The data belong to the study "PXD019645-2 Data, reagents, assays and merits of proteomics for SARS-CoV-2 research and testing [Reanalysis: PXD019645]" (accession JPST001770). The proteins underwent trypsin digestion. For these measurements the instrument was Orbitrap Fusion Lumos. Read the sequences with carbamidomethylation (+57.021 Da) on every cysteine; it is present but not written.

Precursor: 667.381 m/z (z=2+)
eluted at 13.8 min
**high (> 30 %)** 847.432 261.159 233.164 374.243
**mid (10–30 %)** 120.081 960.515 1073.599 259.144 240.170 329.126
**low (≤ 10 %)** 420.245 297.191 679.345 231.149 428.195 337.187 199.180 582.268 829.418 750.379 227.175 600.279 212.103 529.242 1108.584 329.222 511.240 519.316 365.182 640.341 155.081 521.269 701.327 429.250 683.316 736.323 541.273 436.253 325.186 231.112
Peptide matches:
1. FLLLPACVTATK, 0.99
PTMs: only the fixed ones
Chemical formula: C62H104N14O16S
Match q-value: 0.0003
Neutral mass: 1332.747 Da
Order taken from the database: F1-L2, T9-K12
Identified fragments: 847.432 y8, 261.159 b2, 233.164 a2, 374.243 b3, 120.081 immonium F, 960.515 y9, 1073.599 y10, 329.126 int PAC, 420.245 y4, 679.345 y6, 428.195 int PACV, 199.180 int LL-CO, 829.418 y8-H2O, 750.379 y7, 227.175 int LL, 600.279 int PACVTA, 529.242 int PACVT, 519.316 y5